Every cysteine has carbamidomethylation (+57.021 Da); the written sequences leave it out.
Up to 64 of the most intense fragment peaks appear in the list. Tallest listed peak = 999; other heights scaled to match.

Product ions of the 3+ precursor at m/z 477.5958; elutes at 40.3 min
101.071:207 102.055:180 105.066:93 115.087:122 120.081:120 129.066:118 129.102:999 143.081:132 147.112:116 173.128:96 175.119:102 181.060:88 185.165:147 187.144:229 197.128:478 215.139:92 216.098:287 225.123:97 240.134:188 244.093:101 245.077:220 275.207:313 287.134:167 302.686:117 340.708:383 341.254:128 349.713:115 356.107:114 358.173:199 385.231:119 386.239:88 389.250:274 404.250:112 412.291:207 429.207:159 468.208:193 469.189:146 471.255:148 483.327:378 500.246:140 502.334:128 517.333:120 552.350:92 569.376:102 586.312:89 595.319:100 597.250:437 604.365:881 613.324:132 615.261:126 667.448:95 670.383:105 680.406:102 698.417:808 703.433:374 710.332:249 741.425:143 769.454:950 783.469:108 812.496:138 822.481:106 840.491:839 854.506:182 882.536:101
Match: QLEDELVSLQ(+0.98)KK (near certain, 99%)
Modifications: deamidation on Q10 | Elemental formula: C62H107N15O23 | Calculated mass: 1429.7664 Da | Mass error: -0.6 ppm | Explained intensity: 35% | Backbone bonds with an ion: 8 of 11 | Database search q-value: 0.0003 | Residues the ladder does not order: Q1-L2, E3-E5
Annotation: 101.07: a1; 102.06: imm E; 129.10: y1-H2O; 147.11: y1; 225.12: b2-NH3; 275.21: y2; 302.69: y5²⁺; 386.24: y3-H2O; 404.25: y3; 468.21: b4-H2O; 469.19: b4-NH3; 517.33: y4; 586.31: y10-H2O²⁺; 595.32: y10²⁺; 597.25: b5-H2O; 604.37: y5; 615.26: b5; 703.43: y6; 710.33: b6-H2O

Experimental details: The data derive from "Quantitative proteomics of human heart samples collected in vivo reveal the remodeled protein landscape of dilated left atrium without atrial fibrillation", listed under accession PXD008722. Taxonomy: Homo sapiens. Sample conditions: material: right atrium biopsy; clinical group: mitral valve regurgitation; fraction: 2. Proteolytic enzyme: trypsin. Acquisition: HCD on Q Exactive.